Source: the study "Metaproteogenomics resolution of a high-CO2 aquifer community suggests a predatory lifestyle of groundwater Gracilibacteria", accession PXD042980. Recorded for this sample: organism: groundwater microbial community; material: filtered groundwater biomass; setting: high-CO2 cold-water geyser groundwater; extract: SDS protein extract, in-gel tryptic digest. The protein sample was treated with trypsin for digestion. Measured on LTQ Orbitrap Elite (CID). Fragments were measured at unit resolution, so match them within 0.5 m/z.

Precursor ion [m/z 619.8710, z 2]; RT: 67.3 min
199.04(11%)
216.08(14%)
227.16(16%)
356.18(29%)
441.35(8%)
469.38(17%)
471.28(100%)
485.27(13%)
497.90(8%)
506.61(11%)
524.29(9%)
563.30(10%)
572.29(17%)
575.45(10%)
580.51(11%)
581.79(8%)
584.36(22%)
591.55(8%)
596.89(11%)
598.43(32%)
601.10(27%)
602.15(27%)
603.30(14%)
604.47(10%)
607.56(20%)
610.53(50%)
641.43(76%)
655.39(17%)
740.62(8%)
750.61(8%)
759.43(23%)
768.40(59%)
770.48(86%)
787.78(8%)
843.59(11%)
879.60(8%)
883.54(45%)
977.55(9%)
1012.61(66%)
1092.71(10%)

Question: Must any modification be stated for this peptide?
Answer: No modification to report.

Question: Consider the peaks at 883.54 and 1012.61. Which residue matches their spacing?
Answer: The distance between the peaks is 129.07, which fits the residue mass of glutamate (E), 129.04.

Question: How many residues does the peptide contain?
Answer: It has 11 residues.

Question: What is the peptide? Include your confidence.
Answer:
- ILEIEGLPNLK (near certain)

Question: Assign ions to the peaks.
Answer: y4 = 471.28 | y7 = 770.48 | y6 = 641.43 | y9 = 1012.61 | b7 = 768.40 | precursor-H2O^2+ = 610.53 | y8 = 883.54 | b5 = 598.43 | b3 = 356.18 | y5 = 584.36 | b4 = 469.38 | b6 = 655.39 | b2 = 227.16 | y10^2+ = 563.30 | b10 = 1092.71 | a4 = 441.35 | a7 = 740.62 | y9-H2O^2+ = 497.90

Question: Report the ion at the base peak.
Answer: m/z 471.28 = y4; the last 4 residues (PNLK), charge 1+.

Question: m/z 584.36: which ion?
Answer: m/z 584.36 represents y5, namely the last 5 residues (LPNLK), charge 1+.

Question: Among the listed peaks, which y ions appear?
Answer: y4, y5, y6, y7, y8, y9 and y10.

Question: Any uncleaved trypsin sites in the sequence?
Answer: Zero.